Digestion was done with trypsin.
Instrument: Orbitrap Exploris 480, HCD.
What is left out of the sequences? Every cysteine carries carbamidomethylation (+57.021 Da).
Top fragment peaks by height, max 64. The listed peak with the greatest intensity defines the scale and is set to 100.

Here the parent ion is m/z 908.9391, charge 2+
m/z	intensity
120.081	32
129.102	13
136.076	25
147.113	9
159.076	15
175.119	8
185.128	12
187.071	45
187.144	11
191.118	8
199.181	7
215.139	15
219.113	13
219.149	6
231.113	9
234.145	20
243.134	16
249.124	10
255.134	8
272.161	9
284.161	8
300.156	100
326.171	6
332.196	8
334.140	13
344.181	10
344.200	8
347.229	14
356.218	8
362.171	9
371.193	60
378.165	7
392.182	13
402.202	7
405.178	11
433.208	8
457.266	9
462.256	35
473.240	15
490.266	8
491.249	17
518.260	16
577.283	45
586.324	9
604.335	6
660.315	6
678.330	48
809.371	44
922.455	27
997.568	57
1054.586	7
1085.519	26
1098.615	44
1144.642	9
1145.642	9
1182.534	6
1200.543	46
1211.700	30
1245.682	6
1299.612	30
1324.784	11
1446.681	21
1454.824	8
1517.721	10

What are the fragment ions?
y1 = 147.113, y2 = 234.145, y3 = 347.229, y4 = 462.256, y5 = 577.283, y6 = 678.330, y7 = 809.371, y8 = 922.455, y9 = 1085.519, y10 = 1200.543, y11 = 1299.612, y12 = 1446.681, y13 = 1517.721, b2 = 187.071, b3 = 300.156, b4 = 371.193, b5 = 518.260, y1-H2O = 129.102, y6-H2O = 660.315, y10-H2O = 1182.534, a2 = 159.076, a3 = 272.161, a5 = 490.266, internal-AL = 185.128, internal-AF-CO = 191.118, internal-AF = 219.113, internal-LAF = 332.196, internal-FVD = 362.171, internal-VDY = 378.165, internal-DYL = 392.182, internal-AFVD = 433.208, internal-VDYL = 491.249, imm. F = 120.081, imm. Y = 136.076

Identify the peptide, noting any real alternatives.
DALAFVDYLMTN[Deamidated]DISK (99%)

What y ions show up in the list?
y1, y2, y3, y4, y5, y6, y7, y8, y9, y10, y11, y12 and y13.